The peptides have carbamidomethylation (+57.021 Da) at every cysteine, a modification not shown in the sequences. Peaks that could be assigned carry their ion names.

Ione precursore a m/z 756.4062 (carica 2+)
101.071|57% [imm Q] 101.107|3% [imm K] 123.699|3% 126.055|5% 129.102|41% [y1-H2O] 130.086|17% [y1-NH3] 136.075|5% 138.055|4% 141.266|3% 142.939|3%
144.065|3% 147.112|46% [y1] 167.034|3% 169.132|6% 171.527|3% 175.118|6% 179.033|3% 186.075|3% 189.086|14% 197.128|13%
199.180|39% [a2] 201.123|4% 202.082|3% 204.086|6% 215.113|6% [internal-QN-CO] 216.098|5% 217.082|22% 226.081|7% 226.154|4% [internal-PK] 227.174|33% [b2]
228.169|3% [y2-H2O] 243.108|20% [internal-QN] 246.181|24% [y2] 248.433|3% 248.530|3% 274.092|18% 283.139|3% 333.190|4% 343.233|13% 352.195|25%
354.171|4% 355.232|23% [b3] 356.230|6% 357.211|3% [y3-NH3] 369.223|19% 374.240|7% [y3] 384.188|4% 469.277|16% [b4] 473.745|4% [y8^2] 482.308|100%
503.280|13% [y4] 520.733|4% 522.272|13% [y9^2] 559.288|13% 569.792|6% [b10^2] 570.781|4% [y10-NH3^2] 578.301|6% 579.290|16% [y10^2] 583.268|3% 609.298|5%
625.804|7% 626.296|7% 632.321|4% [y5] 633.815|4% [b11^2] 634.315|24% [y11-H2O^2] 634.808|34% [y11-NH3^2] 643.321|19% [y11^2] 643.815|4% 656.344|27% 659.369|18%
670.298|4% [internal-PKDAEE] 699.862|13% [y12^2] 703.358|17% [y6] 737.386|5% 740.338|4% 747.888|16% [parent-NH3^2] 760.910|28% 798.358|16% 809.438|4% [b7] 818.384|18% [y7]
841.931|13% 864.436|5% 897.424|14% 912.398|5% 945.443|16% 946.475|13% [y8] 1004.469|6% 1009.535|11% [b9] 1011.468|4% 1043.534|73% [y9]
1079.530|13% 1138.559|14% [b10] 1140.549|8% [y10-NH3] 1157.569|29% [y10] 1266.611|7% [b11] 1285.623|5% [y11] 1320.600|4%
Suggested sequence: LLQNPKDAEEQVK
Confidence in the match: 99%
Modifications: none
Theoretical neutral mass: 1510.7991 Da
Backbone bonds with an ion: 12 of 12
From protein: Adenylate kinase 8 (AK8, Q96MA6)
Protein positions: 418-430
Neutral mass: 1510.798 Da
Order not fixed by the main ion series: none

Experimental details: This one is from Homo sapiens. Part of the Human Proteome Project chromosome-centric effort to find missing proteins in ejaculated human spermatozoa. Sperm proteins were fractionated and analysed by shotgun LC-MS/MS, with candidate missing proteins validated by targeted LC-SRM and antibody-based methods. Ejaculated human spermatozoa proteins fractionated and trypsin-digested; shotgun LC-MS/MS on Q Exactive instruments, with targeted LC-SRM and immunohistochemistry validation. Protease: trypsin. Ion dissociation was performed by HCD.